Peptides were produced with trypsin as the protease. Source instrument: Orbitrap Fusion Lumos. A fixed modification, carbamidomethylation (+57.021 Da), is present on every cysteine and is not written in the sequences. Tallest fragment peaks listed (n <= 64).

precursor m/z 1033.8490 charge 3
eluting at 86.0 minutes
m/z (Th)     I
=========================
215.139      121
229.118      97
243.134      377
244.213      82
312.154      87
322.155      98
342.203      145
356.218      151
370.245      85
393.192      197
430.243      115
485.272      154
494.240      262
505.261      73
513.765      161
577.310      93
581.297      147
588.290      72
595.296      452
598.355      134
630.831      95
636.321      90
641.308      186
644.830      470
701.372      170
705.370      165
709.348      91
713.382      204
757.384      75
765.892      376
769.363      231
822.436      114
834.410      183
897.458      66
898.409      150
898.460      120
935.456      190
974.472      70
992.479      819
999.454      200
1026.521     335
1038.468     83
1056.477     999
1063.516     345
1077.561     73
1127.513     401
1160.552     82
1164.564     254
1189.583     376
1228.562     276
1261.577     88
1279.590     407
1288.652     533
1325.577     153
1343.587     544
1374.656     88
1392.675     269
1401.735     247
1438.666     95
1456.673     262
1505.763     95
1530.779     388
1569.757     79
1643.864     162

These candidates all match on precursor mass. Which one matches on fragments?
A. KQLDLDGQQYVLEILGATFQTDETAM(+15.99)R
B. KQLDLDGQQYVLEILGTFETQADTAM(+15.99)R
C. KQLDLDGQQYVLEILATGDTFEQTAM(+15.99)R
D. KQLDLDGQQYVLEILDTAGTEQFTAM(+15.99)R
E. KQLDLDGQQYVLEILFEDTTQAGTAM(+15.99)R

D: KQLDLDGQQYVLEILDTAGTEQFTAM(+15.99)R.

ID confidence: very strong, 99%
Interpreted peaks: internal LE-CO (215.139), internal LD (229.118), internal LE (243.134), y5-H2O 2+ (312.154), y2 (322.155), internal LDL (342.203), internal LEI (356.218), b3 (370.245), y3 (393.192), y4-CH4SO (430.243), b4 (485.272), y4 (494.240), b9 2+ (513.765), y5-CH4SO (577.310), b10 2+ (595.296), b5 (598.355), b11-NH3 2+ (636.321), y5 (641.308), b11 2+ (644.830), b12 2+ (701.372), y6-CH4SO (705.370), b6 (713.382), b13-NH3 2+ (757.384), b13 2+ (765.892), y6 (769.363), b14 2+ (822.436), y7-CH4SO (834.410), y7 (898.409), b8 (898.460), y8-CH4SO (935.456), y9-CH4SO (992.479), y8 (999.454), b9 (1026.521), y9-H2O (1038.468), y9 (1056.477), y10-CH4SO (1063.516), y10 (1127.513), y11-CH4SO (1164.564), b10 (1189.583), y11 (1228.562), y12-CH4SO (1279.590), b11 (1288.652), y12-H2O (1325.577), y12 (1343.587), y13-CH4SO (1392.675), b12 (1401.735), y13-H2O (1438.666), y13 (1456.673), y14-CH4SO (1505.763), b13 (1530.779), y14 (1569.757), b14 (1643.864)